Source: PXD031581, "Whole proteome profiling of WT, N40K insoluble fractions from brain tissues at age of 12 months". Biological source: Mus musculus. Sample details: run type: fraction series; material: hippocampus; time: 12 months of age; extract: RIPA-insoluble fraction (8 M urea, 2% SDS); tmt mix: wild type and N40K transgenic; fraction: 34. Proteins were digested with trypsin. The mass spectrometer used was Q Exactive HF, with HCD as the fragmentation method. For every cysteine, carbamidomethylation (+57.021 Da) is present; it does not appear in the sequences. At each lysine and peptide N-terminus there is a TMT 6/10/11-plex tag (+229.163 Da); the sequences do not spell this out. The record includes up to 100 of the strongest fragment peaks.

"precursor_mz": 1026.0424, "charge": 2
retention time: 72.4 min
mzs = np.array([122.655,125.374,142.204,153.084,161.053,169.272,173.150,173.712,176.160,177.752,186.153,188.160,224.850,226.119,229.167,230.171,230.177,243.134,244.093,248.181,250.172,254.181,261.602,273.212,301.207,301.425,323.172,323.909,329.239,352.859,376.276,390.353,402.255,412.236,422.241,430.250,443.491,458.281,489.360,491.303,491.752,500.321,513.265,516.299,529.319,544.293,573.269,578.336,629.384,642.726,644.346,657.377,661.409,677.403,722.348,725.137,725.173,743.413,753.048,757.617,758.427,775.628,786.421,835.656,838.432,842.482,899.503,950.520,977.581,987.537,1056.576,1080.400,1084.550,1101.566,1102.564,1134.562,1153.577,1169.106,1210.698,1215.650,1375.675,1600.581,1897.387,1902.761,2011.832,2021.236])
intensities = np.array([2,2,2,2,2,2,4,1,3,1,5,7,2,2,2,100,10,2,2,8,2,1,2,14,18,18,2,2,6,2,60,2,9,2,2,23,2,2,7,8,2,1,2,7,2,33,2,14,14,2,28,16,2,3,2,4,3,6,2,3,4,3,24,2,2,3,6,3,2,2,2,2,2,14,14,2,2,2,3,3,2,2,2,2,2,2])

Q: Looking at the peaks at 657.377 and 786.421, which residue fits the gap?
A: Spacing 129.044 -> glutamate (E), residue mass 129.043.

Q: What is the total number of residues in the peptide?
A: 14 residues in total.

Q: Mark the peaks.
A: y1 (376.276); y2 (491.303); y3 (578.336); y4 (677.403); y6 (950.520); b1 (301.207); b2 (430.250); b3 (544.293); b4 (657.377); b5 (786.421); b6 (899.503); b8 (1101.566); y8-H2O (1134.562); b2-H2O (412.236); a1 (273.212); a2 (402.255); a3 (516.299); a4 (629.384); a5 (758.427); internal-LE (243.134); internal-EN (244.093); tag ion (230.171); b8 isotope (1102.564)

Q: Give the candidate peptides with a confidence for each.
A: AENLELSDLCVSDK (confidence 99%)
Probable second peptide in the scan: VEADVVPPQVQGDLK [z=2] - b2 (458.281); y2 (489.360); b3 (529.319); b4 (644.346); y4 (661.409); b5 (743.413); b6 (842.482); y9 (1210.698)